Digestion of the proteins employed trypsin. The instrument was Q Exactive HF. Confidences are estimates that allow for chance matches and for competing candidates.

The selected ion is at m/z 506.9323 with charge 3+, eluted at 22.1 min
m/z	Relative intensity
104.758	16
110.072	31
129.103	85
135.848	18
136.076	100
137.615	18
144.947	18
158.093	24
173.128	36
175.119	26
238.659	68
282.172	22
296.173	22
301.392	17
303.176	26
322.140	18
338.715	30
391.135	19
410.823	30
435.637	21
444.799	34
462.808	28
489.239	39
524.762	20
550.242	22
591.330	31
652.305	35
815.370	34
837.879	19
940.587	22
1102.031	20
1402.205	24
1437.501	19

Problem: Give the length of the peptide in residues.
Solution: 12 residues long.

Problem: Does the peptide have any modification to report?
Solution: No, there is none to report.

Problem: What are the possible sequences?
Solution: PRIHSIYYGEQR
How sure: confident
Competing matches: none

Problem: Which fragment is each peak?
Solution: imm. H (110.072) | imm. Y (136.076) | y1-NH3 (158.093) | y1 (175.119) | b5++ (296.173) | y2 (303.176) | y4 (489.239) | b5 (591.330) | y5 (652.305) | y6 (815.370)

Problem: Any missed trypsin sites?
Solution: The sequence shows 1: after R2.

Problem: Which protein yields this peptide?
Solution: Osteomodulin (Omd, Q9Z1S7, Rattus norvegicus), residues 355 to 366.

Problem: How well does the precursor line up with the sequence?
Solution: Computed m/z 506.9319, giving +0.8 ppm error.

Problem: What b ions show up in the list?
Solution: b5.